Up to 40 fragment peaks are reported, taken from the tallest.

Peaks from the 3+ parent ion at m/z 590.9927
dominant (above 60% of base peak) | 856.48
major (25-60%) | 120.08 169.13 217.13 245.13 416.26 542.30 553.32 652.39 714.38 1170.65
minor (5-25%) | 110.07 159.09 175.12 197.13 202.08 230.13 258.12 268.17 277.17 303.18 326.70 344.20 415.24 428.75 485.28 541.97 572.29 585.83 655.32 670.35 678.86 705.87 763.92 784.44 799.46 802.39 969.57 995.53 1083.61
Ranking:
1) FPVAWSNIGFVHLQR, 0.99
PTMs: none; Error: +11.1 ppm; Explained intensity: 98%; Bond coverage: 14 of 14; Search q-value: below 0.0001; Protein: TPR domain protein (DVU_3272, Q726A1); Protein's organism: Nitratidesulfovibrio vulgaris; Neutral mass: 1769.956 Da; Residues the ladder does not order: none
Assignments:
* 856.48 = y7
* 553.32 = y4
* 120.08 = immonium F
* 714.38 = y12^2
* 169.13 = int(PV-CO)
* 652.39 = y5
* 245.13 = b2
* 217.13 = a2
* 1170.65 = y10
* 542.30 = y14^3 isotope
* 416.26 = y3
* 585.83 = y10^2
* 541.97 = y14^3
* 678.86 = y11^2
* 159.09 = immonium W
* 197.13 = int(PV)
* 799.46 = y6
* 268.17 = int(PVA)
* 969.57 = y8
* 670.35 = y11-NH3^2
* 277.17 = y4^2
* 303.18 = y2
* 763.92 = y13^2
* 258.12 = int(AW)
* 1083.61 = y9
* 428.75 = y7^2
* 344.20 = b3
* 802.39 = b7
* 175.12 = y1
* 415.24 = b4
* 485.28 = y8^2
* 202.08 = int(SN)
* 110.07 = immonium H
* 705.87 = y12-NH3^2
* 230.13 = int(AW-CO)
* 326.70 = y5^2
* 655.32 = int(PVAWSN)

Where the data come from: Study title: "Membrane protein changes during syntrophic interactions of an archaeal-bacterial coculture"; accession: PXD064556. The study covers Nitratidesulfovibrio vulgaris str. Hildenborough and Methanococcus maripaludis S2. Digestion of the proteins employed trypsin. Fragment spectra were generated by HCD and measured on Orbitrap Exploris 480.